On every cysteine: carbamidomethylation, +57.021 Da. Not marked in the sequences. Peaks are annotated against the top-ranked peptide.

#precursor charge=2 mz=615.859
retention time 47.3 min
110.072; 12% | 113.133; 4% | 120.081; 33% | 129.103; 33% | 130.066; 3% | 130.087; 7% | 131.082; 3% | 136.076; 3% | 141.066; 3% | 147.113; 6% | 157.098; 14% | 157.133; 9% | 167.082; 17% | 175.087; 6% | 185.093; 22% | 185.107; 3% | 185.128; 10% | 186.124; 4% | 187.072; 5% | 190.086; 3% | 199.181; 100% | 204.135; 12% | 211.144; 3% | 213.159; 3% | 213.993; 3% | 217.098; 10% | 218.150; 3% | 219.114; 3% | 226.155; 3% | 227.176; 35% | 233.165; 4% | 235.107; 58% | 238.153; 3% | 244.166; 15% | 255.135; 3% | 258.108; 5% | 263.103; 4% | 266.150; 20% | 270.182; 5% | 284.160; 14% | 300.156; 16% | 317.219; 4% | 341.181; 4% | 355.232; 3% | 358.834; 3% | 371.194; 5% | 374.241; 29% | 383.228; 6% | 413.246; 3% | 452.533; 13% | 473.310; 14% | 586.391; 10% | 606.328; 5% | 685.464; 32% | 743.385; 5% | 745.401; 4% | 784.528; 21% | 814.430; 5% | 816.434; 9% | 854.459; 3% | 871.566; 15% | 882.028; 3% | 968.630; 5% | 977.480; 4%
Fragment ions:
  147.113 y1
  204.135 y2
  317.219 y3
  374.241 y4
  473.310 y5
  586.391 y6
  685.464 y7
  784.528 y8
  871.566 y9
  263.103 b2
  129.103 y1-H2O
  130.087 y1-NH3
  186.124 y2-H2O
  235.107 a2
  266.150 internal-PSV-H2O
  270.182 internal-LVG
  284.160 internal-PSV
  383.228 internal-PSVV
  120.081 imm(F)
Ranking:
1. DFPSVVLVGLGK - 99%
Mods: none; Formula: C58H95N13O16; Theoretical neutral mass: 1229.7020 Da; Cleavages seen: 10 of 11; Neutral mass: 1229.703 Da; Order not shown by the fragments: D1-F2

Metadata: Species: Homo sapiens. Fragmented by HCD.